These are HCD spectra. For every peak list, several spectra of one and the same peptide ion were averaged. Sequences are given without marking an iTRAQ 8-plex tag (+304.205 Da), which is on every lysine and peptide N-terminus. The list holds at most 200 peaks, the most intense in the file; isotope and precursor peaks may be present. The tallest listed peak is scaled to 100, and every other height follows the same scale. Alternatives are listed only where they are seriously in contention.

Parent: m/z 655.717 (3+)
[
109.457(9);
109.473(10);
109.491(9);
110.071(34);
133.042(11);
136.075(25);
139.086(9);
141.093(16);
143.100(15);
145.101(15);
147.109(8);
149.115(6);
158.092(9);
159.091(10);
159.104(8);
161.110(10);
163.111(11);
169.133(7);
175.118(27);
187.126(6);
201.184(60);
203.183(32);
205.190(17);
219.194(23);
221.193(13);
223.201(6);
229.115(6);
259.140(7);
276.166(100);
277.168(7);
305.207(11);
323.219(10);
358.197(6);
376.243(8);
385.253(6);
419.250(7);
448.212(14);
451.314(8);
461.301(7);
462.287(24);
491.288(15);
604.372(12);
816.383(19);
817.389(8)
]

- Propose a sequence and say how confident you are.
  {"WLLKPVGDGDTR": 0.99}

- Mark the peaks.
  175.12 is y1, 276.17 is y2, 448.21 is y4, 816.38 is y8, 491.29 is b1, 604.37 is b2, 158.09 is y1-NH3, 259.14 is y2-NH3, 159.09 is immonium W, 305.21 is whole tag, 277.17 is y2 isotope, 817.39 is y8 isotope

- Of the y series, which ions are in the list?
  y1, y2, y4 and y8.